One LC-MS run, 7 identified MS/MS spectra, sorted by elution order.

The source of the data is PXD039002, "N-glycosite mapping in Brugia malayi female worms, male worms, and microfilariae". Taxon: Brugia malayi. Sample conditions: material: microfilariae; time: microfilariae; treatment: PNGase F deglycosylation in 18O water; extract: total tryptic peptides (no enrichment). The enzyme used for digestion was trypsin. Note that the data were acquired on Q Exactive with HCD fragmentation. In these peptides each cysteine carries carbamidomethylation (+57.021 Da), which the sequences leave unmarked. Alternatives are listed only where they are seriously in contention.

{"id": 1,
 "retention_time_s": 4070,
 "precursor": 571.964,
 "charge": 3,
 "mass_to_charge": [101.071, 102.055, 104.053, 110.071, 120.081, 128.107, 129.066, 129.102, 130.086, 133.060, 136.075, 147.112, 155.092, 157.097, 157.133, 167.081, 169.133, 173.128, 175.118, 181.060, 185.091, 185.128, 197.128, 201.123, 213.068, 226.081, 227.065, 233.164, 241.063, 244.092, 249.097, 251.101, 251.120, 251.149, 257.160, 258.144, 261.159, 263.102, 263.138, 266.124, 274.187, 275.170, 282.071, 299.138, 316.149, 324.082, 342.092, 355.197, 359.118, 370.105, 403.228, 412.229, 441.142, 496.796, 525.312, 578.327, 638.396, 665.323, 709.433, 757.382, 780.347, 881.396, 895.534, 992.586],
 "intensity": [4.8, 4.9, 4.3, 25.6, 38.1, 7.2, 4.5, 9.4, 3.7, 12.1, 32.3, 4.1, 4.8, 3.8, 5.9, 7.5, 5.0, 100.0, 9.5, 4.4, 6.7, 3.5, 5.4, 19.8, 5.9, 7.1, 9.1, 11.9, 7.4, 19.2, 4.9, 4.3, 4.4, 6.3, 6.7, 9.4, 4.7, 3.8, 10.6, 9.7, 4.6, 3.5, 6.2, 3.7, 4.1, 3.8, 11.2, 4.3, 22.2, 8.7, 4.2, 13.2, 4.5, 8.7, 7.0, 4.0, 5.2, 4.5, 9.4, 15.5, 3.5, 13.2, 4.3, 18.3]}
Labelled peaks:
147.112: y1 +K
275.170: y2 +Q
412.229: y3 +H
525.312: y4 +L
638.396: y5 +L
709.433: y6 +A
895.534: y8 +SV
992.586: y9 +P
496.796: y9^2
578.327: y10^2 +Y
757.382: y13^2 +DQD
201.123: b2 +SL
316.149: b3 +D
129.102: y1-H2O
130.086: y1-NH3
257.160: y2-H2O
258.144: y2-NH3
173.128: a2
157.097: int(PS-CO)
157.133: int(AL-CO)
167.081: int(PS-H2O)
185.091: int(PS)
185.128: int(AL)
244.092: int(DQ)
251.149: int(LH)
266.124: int(HQ)
355.197: int(PSVA)
359.118: int(DQD)
101.071: Q immonium
110.071: H immonium
136.075: Y immonium
Sequences that fit:
1. SLDQDYPSVALLHQK | confident
Calculated mass: 1712.8733 Da
Cleavages seen: 11 of 14
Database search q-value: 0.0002
Precursor neutral mass: 1712.870 Da

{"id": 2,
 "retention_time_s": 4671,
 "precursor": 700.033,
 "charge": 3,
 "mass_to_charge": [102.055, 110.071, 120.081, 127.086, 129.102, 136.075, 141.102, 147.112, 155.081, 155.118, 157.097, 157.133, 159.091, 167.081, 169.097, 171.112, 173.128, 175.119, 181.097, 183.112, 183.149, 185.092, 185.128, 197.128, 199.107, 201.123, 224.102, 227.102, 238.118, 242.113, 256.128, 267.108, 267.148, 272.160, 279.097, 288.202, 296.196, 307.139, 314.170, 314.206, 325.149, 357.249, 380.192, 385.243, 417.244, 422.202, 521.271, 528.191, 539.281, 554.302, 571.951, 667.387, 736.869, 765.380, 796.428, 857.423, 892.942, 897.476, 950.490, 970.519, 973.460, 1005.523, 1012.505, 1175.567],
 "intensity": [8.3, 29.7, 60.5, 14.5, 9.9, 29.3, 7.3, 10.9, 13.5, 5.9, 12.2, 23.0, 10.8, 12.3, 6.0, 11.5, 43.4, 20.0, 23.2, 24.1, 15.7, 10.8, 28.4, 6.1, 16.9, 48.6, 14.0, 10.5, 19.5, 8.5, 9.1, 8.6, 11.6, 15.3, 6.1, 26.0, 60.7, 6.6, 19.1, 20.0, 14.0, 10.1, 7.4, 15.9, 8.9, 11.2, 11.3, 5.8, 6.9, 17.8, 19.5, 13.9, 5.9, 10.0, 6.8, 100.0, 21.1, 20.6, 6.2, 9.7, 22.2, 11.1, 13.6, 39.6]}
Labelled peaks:
175.119: y1 +R
288.202: y2 +I
417.244: y3 +E
554.302: y4 +H
667.387: y5 +I
796.428: y6 +E
897.476: y7 +T
1012.505: y8 +D
1175.567: y9 +Y
736.869: y12^2 +PTV
765.380: y13^2 +G
857.423: y15^2 +PS
892.942: y16^2 +A
201.123: b2 +IS
314.206: b3 +L
385.243: b4 +A
183.112: b2-H2O
296.196: b3-H2O
173.128: a2
357.249: a4
127.086: int(GP-CO)
141.102: int(AP-CO)
155.081: int(GP)
157.097: int(PS-CO)
157.133: int(LA-CO)
167.081: int(PS-H2O)
169.097: int(AP)
171.112: int(PT-CO)
181.097: int(PT-H2O)
185.092: int(PS)
185.128: int(LA)
199.107: int(PT)
224.102: int(PSG-H2O)
238.118: int(APS-H2O)
242.113: int(PSG)
256.128: int(APS)
267.108: int(HE)
272.160: int(SLA)
279.097: int(YD)
380.192: int(EIH)
539.281: int(PSGPTV)
102.055: E immonium
110.071: H immonium
136.075: Y immonium
Sequences that fit:
1. ISLAPSGPTVYDTEIHEIR | confident
Calculated mass: 2097.0742 Da
Cleavages seen: 14 of 18
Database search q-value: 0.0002
Precursor neutral mass: 2097.077 Da

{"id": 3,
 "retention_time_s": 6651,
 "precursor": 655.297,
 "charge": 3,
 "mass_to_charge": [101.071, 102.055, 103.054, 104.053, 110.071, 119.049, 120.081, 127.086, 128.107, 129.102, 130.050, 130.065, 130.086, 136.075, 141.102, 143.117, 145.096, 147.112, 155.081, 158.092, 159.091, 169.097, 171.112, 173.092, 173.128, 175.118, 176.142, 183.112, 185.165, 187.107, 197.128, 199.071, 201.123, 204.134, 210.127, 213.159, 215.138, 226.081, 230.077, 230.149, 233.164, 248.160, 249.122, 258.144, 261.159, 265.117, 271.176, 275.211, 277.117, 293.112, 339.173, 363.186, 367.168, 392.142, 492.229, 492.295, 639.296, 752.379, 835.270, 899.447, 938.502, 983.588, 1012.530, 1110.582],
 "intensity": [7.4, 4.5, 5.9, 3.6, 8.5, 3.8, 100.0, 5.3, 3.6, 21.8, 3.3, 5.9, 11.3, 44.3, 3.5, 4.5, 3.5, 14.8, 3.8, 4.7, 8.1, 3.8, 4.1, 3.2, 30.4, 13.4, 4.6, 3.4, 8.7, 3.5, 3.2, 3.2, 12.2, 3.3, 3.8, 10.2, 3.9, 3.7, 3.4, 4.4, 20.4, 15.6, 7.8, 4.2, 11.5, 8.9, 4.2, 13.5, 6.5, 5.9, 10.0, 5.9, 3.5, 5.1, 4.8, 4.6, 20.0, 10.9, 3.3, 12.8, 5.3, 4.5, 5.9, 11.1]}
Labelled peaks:
147.112: y1 +K
248.160: y2 +T
363.186: y3 +D
492.229: y4 +E
639.296: y5 +F
752.379: y6 +L
899.447: y7 +F
1012.530: y8 +L
293.112: b2 +YE
129.102: y1-H2O
130.086: y1-NH3
230.149: y2-H2O
173.092: y3-H2O^2
835.270: b7-H2O
265.117: a2
169.097: int(SV-H2O)
185.165: int(VL-CO)
187.107: int(SV)
213.159: int(VL)
230.077: int(ND)
233.164: int(LF-CO)
249.122: int(FE-CO)
261.159: int(LF)
277.117: int(FE)
392.142: int(FED)
102.055: E immonium
120.081: F immonium
136.075: Y immonium
Sequences that fit:
1. YEENDDSVLFLFEDTK | confident
Calculated mass: 1962.8735 Da
Cleavages seen: 9 of 15
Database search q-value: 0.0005
Precursor neutral mass: 1962.869 Da

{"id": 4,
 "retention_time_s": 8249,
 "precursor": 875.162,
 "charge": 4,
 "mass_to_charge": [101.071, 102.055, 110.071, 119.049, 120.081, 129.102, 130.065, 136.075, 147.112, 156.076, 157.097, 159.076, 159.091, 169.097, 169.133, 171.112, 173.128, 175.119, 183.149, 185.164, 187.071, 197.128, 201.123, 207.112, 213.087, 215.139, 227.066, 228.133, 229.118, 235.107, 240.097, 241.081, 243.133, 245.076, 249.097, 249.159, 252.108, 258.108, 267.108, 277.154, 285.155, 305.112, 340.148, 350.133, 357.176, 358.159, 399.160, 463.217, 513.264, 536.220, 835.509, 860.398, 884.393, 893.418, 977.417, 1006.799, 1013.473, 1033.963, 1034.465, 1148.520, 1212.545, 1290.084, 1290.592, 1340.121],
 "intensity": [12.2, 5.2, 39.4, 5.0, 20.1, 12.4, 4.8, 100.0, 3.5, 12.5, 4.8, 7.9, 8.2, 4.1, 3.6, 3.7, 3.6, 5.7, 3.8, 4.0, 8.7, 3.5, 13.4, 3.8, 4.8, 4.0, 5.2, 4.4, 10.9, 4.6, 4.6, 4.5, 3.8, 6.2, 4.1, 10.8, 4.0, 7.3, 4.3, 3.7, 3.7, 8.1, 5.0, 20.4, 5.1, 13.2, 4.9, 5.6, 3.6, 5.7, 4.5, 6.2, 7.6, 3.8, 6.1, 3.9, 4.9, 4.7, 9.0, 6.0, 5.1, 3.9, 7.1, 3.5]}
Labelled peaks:
156.076: y1 +H
399.160: y3 +NE
536.220: y4 +H
884.393: y14^2
977.417: y16^2 +AD
1033.963: y17^2 +I
1290.084: y22^2
860.398: y22^3
893.418: y23^3 +V
187.071: b2 +DA
350.133: b3 +Y
463.217: b4 +L
267.108: y2-H2O
159.076: a2
129.102: int(VG-CO)
157.097: int(VG)
201.123: int(DL-CO)
207.112: int(AY-CO)
213.087: int(DP)
215.139: int(LE-CO)
227.066: int(ED-H2O)
228.133: int(VQ)
229.118: int(DL)
235.107: int(AY)
240.097: int(QE-H2O)
243.133: int(LE)
245.076: int(ED)
249.159: int(YL-CO)
252.108: int(HN)
258.108: int(QE)
277.154: int(YL)
285.155: int(GVQ)
340.148: int(LED-H2O)
357.176: int(VQE)
358.159: int(LED)
101.071: Q immonium
102.055: E immonium
110.071: H immonium
136.075: Y immonium
1034.465: y17^2 isotope
1290.592: y22^2 isotope
Sequences that fit:
1. DAYLEDLVGVQEVIADPTHQSYYNQIHNEH | probable
Calculated mass: 3496.6171 Da
Cleavages seen: 11 of 29
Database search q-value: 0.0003
Precursor neutral mass: 3496.619 Da

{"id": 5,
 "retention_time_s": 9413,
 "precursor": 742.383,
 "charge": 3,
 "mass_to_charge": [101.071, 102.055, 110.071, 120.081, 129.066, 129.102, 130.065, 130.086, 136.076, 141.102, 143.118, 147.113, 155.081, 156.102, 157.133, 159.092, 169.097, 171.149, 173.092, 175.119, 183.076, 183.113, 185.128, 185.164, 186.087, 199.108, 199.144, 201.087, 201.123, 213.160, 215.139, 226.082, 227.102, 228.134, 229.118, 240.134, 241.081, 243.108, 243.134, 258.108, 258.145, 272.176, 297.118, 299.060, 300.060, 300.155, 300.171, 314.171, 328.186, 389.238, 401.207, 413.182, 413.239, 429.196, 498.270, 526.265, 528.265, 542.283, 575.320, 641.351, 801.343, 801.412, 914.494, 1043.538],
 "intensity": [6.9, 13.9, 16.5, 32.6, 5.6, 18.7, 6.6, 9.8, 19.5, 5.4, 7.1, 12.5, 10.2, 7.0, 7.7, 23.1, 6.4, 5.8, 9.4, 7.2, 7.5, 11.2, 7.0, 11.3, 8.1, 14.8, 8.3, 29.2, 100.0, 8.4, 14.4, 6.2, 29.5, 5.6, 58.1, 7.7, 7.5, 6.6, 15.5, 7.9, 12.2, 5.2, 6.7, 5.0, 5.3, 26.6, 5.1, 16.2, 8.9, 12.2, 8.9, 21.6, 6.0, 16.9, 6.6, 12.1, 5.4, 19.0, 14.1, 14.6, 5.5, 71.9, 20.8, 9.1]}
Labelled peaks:
147.113: y1 +K
389.238: y3 +LE
575.320: y4 +W
801.412: y6 +PE
401.207: y6^2
914.494: y7 +L
1043.538: y8 +E
229.118: b2 +DL
300.155: b3 +A
429.196: b4 +E
542.283: b5 +L
641.351: b6 +V
129.102: y1-H2O
130.086: y1-NH3
258.145: y2-H2O
201.123: a2
157.133: int(LA-CO)
171.149: int(VV-CO)
173.092: int(AE-CO)
183.076: int(AE-H2O)
185.128: int(LA)
185.164: int(LV-CO)
186.087: int(AN)
199.108: int(PE-CO)
199.144: int(VV)
201.087: int(AE)
213.160: int(LV)
215.139: int(EL-CO)
227.102: int(PE)
243.108: int(NQ)
243.134: int(EL)
258.108: int(QE)
272.176: int(WL-CO)
300.171: int(WL)
314.171: int(LAE)
328.186: int(VVE)
413.182: int(PEW)
413.239: int(AELV)
526.265: int(LPEW)
101.071: Q immonium
102.055: E immonium
159.092: W immonium
Sequences that fit:
1. DLAELVVEANQELPEWLEK | confident
Calculated mass: 2224.1263 Da
Cleavages seen: 11 of 18
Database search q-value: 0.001
Precursor neutral mass: 2224.127 Da

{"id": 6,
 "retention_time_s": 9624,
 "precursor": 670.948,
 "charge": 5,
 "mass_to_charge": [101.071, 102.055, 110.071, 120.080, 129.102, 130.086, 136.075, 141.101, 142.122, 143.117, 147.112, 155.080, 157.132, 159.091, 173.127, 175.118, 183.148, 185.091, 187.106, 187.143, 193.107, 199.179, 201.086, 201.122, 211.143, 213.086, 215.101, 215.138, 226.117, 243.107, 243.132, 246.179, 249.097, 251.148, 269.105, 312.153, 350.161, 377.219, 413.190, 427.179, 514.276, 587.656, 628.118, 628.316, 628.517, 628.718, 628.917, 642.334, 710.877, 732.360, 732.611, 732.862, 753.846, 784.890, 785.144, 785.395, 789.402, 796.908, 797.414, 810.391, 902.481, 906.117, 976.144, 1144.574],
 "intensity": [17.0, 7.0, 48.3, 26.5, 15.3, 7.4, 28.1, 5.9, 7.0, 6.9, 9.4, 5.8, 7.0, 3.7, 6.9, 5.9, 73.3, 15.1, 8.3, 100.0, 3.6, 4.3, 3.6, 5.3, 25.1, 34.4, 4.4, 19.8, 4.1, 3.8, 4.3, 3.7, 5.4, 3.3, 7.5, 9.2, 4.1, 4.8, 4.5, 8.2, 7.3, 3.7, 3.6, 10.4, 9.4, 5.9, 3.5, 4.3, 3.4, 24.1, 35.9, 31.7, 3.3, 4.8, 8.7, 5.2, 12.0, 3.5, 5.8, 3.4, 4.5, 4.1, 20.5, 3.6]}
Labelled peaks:
147.112: y1 +K
246.179: y2 +V
377.219: y3 +M
514.276: y4 +H
642.334: y5 +Q
789.402: y6 +F
902.481: y7 +L
1144.574: y9 +NQ
976.144: y25^3
628.118: y27^5 +PL
215.138: b2 +TI
129.102: y1-H2O
130.086: y1-NH3
187.143: a2
312.153: int(PDV)
413.190: int(FQH)
427.179: int(PDVD)
101.071: Q immonium
102.055: E immonium
110.071: H immonium
120.080: F immonium
136.075: Y immonium
628.316: y27^5 isotope
628.517: y27^5 2nd isotope
628.718: y27^5 3rd isotope
Sequences that fit:
1. TIPLPDVDSIEDHGKLEAIYNQLFQHMVK | probable
Calculated mass: 3349.7017 Da
Cleavages seen: 10 of 28
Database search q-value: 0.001
Precursor neutral mass: 3349.704 Da

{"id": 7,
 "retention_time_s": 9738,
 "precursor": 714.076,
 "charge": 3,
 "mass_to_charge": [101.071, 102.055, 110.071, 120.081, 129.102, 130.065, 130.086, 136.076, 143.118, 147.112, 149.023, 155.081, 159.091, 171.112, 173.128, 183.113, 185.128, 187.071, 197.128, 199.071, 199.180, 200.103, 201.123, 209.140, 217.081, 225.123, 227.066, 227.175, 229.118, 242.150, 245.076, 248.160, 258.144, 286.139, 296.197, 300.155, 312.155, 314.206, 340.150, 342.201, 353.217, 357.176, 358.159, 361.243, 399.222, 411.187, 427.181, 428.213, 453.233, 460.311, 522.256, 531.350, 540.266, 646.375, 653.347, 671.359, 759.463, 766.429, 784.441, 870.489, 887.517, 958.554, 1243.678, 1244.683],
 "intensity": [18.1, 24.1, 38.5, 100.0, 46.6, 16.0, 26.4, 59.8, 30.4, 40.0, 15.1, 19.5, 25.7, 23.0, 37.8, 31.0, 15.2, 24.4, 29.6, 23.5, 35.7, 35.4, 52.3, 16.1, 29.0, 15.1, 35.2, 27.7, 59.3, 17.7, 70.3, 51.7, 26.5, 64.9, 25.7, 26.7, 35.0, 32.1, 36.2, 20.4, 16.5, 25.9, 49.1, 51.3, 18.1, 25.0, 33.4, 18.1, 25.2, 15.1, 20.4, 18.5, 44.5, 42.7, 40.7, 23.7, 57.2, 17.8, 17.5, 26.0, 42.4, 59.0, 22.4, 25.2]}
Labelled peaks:
147.112: y1 +K
248.160: y2 +T
361.243: y3 +L
460.311: y4 +V
531.350: y5 +A
646.375: y6 +D
759.463: y7 +L
887.517: y8 +Q
958.554: y9 +A
1243.678: y12 +DGL
245.076: b2 +ED
358.159: b3 +I
671.359: b6 +LSI
784.441: b7 +I
129.102: y1-H2O
130.086: y1-NH3
870.489: y8-NH3
227.066: b2-H2O
340.150: b3-H2O
453.233: b4-H2O
540.266: b5-H2O
653.347: b6-H2O
766.429: b7-H2O
102.055: a1
217.081: a2
143.118: int(GL-CO)
171.112: int(GL)
173.128: int(LS-CO)
183.113: int(LS-H2O)
185.128: int(LA)
187.071: int(DA)
199.180: int(IL-CO)
200.103: int(AQ)
201.123: int(LS)
227.175: int(IL)
229.118: int(DI)
242.150: int(QL)
286.139: int(IDG)
296.197: int(ILS-H2O)
300.155: int(LDA)
314.206: int(ILS)
342.201: int(DIL)
357.176: int(QLD)
399.222: int(IIDG)
428.213: int(AQLD)
101.071: Q immonium
1244.683: y12 isotope
Sequences that fit:
1. EDILSIIIDGLAQLDAVLTK | confident
Calculated mass: 2139.2039 Da
Cleavages seen: 14 of 19
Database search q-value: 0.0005
Precursor neutral mass: 2139.206 Da